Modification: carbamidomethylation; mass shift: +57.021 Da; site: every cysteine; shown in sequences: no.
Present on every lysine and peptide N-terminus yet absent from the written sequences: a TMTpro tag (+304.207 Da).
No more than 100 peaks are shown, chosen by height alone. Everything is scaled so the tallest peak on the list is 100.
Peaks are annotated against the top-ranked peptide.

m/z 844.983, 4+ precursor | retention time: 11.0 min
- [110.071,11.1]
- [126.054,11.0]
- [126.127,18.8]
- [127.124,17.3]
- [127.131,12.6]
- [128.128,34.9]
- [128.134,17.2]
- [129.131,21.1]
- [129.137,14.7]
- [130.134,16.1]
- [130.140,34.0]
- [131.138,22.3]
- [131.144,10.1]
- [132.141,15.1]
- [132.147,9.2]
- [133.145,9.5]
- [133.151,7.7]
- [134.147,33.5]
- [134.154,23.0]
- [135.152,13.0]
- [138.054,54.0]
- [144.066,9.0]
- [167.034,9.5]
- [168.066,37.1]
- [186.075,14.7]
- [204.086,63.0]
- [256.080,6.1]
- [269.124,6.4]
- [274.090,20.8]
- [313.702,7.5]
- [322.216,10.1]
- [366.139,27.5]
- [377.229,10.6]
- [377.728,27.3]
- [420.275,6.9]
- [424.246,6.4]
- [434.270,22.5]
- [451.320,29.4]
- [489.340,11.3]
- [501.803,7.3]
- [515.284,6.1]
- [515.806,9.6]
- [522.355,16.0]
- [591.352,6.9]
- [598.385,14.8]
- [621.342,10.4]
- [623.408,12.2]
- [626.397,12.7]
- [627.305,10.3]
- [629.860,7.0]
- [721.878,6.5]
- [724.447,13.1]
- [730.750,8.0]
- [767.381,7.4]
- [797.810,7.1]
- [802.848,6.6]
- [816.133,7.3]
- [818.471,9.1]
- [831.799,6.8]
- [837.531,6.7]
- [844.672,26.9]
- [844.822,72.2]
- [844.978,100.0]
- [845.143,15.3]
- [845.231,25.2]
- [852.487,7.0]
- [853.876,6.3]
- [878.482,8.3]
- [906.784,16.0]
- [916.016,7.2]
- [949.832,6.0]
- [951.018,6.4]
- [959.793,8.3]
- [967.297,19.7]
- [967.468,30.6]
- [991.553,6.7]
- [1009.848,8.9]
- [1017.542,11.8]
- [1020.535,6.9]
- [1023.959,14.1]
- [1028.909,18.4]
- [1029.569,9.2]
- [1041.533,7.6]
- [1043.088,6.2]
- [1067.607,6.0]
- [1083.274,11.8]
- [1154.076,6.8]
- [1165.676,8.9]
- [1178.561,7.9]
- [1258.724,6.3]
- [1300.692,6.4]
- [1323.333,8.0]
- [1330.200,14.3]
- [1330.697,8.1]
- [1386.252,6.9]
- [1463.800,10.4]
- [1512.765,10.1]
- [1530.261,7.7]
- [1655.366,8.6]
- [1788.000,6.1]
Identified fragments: 110.071 = Imm-H | 126.127 = tag reporter | 127.124 = tag reporter | 127.131 = tag reporter | 128.128 = tag reporter | 128.134 = tag reporter | 129.131 = tag reporter | 129.137 = tag reporter | 130.134 = tag reporter | 130.140 = tag reporter | 131.138 = tag reporter | 131.144 = tag reporter | 132.141 = tag reporter | 132.147 = tag reporter | 133.145 = tag reporter | 133.151 = tag reporter | 134.147 = tag reporter | 134.154 = tag reporter | 135.152 = tag reporter | 269.124 = int(PNG) | 313.702 = b3++ | 377.728 = b4++ | 434.270 = b5++ | 451.320 = y1 | 489.340 = b2 | 515.284 = y6++ | 515.806 = b6++ | 598.385 = y2 | 621.342 = b8-NH3++ | 626.397 = b3 | 629.860 = b8++ | 721.878 = b10-NH3++ | 818.471 = y4 | 844.978 = prec++++ | 845.231 = prec++++ isotope | 1029.569 = y6 | 1067.607 = b13++ | 1165.676 = b15-H2O++ | 1258.724 = b8 | 1463.800 = b20++
Candidates, best first:
* AIHQLYLDSNKIETIPNGYFK - 99%
Formula: C138[13C]21H249N31[15N]6O42
Calculated monoisotopic mass: 3375.9012 Da
Matched intensity: 46%
Bonds covered: 11 of 20
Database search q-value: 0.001
Taxon: Homo sapiens

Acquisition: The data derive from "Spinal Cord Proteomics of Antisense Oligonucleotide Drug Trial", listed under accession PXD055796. Species of origin: Homo sapiens. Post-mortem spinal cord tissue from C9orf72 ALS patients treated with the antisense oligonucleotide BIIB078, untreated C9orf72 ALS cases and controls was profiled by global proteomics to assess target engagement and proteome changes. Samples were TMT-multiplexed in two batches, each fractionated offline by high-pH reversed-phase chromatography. The sample: run type: fraction series; material: spinal cord tissue; extract: high-pH reversed-phase peptide fraction; fraction: 24. The proteins were cleaved with trypsin. Spectra were acquired by HCD fragmentation; the instrument was Orbitrap Astral.